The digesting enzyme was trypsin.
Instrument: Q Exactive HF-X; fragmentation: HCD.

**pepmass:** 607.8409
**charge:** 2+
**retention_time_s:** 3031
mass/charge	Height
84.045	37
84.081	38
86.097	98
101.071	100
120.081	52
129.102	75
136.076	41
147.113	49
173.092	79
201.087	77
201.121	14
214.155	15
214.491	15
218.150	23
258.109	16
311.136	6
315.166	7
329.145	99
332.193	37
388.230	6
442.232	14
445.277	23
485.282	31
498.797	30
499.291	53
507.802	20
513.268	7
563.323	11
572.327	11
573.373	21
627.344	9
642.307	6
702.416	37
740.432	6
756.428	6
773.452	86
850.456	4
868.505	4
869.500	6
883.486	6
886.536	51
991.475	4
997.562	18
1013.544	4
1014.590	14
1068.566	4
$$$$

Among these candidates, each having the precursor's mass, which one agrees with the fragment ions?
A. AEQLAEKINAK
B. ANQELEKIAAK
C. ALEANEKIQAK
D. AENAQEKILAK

A - AEQLAEKINAK. Matched b and y fragment ions: 18 for A, 4 for B, 4 for C and 7 for D.

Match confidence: confident, 99%
Marked peaks: 147.11 y1; 218.15 y2; 332.19 y3; 445.28 y4; 573.37 y5; 702.42 y6; 773.45 y7; 886.54 y8; 1014.59 y9; 507.80 y9 2+; 572.33 y10 2+; 201.09 b2; 329.15 b3; 442.23 b4; 513.27 b5; 642.31 b6; 883.49 b8; 1068.57 b10; 129.10 y1-H2O; 201.12 y2-NH3; 315.17 y3-NH3; 756.43 y7-NH3; 997.56 y9-NH3; 498.80 y9-H2O 2+; 499.29 y9-NH3 2+; 563.32 y10-H2O 2+; 311.14 b3-H2O; 173.09 a2; 258.11 internal-EQ; 84.05 imm(E-H2O); 84.08 imm(K-NH3); 86.10 imm(L/I); 101.07 imm(Q)